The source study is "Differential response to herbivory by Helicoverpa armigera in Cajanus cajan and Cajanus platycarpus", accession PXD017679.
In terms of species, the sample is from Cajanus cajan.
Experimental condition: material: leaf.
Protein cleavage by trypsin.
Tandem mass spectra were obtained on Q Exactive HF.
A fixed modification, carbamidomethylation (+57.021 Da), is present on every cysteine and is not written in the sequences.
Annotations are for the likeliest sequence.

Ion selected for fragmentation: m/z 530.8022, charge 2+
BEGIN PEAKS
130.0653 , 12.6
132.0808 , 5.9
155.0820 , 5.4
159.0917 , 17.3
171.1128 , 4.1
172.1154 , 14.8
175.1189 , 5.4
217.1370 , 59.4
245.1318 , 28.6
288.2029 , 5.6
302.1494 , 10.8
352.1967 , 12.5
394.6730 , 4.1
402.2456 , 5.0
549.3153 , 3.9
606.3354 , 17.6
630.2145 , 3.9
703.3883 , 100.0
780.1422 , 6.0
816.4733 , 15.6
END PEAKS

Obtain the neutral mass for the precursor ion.
1059.590 Da = 2 × (m/z − 1.00728).

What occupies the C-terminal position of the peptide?
R (arginine).

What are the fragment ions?
155.0820: internal PG, 171.1128: internal IG, 175.1189: y1, 217.1370: a2, 245.1318: b2, 302.1494: internal PGF, 352.1967: y7²⁺, 402.2456: y4, 549.3153: y5, 606.3354: y6, 703.3883: y7, 816.4733: y8

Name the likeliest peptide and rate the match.
MIIPGFIGGR (prob. 99%)

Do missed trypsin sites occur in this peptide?
No site was missed.

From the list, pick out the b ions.
b2.